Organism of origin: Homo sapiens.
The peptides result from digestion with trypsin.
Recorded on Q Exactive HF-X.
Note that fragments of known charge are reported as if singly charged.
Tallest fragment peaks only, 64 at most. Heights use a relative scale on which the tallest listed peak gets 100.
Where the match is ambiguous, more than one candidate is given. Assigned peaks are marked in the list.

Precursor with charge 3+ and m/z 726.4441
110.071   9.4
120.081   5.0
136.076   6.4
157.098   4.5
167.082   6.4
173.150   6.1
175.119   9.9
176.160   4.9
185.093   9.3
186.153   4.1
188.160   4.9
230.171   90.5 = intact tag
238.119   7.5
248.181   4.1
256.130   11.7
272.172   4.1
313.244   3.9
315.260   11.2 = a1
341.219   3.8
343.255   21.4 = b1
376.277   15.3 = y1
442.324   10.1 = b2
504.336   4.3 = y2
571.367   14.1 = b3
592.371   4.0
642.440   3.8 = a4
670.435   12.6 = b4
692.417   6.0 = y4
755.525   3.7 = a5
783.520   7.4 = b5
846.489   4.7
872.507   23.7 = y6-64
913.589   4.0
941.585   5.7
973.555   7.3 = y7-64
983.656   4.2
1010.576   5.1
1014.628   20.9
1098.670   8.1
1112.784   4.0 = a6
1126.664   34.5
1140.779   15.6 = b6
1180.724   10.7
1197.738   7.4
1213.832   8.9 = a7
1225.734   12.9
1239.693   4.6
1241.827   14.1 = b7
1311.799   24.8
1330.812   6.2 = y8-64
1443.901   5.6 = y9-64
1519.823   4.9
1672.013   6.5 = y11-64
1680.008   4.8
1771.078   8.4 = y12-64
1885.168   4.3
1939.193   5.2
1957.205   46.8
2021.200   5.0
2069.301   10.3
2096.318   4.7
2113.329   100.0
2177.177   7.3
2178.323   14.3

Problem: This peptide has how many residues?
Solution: Its length is 13 residues.

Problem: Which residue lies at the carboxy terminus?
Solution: Lysine [K].

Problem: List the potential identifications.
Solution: (+229.16)-LVEVIK(+229.16)TPM(+15.99)TSQK(+229.16) 99%